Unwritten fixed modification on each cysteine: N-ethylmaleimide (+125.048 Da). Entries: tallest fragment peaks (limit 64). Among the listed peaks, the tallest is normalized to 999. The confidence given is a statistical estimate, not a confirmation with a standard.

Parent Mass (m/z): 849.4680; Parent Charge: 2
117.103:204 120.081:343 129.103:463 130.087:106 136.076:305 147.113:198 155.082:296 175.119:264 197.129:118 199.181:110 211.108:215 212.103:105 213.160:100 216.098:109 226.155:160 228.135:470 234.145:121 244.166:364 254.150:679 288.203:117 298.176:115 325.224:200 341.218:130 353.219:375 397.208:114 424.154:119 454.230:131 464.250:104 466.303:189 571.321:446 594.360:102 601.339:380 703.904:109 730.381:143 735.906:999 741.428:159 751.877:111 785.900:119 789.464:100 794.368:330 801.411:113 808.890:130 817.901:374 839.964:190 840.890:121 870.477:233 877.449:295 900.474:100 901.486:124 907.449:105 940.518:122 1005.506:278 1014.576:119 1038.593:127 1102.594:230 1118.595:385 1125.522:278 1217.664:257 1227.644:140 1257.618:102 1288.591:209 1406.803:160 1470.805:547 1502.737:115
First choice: VQPGVVLQFEPM(+15.99)LPK (99%)
Modifications: oxidation on M12
Elemental formula: C79H128N18O21S
Theoretical neutral mass: 1696.9222 Da
Bond coverage: 9 of 14
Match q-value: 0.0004
Protein match: Integrator complex subunit 6 (IntS6, Q9W485)
Position in protein: 229-243
Taxon: Drosophila melanogaster
Residues the ladder does not order: V1-Q2, P3-V5, P11-L13
Identified fragments: 120.08: immonium F, 129.10: y1-H2O+, 130.09: y1-NH3+, 147.11: y1+, 211.11: b2-NH3+, 226.16: y2-H2O+, 228.14: b2+, 244.17: y2+, 254.15: int. PGV, 341.22: int. VLQ, 353.22: int. PGVV, 464.25: b5-NH3+, 466.30: int. PGVVL, 594.36: int. PGVVLQ, 601.34: y5+, 703.90: y13-CH4SO++, 730.38: y6+, 735.91: y13++, 877.45: y7+, 1005.51: y8+, 1118.60: y9+, 1217.66: y10+, 1406.80: y13-CH4SO+, 1470.81: y13+

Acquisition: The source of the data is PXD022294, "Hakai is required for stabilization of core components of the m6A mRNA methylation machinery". This sample is of Drosophila melanogaster origin. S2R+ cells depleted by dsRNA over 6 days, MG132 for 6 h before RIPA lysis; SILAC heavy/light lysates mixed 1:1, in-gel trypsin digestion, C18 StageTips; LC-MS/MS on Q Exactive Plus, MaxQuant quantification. Peptides were produced with trypsin as the protease. Acquisition details: instrument Q Exactive Plus, fragmentation HCD.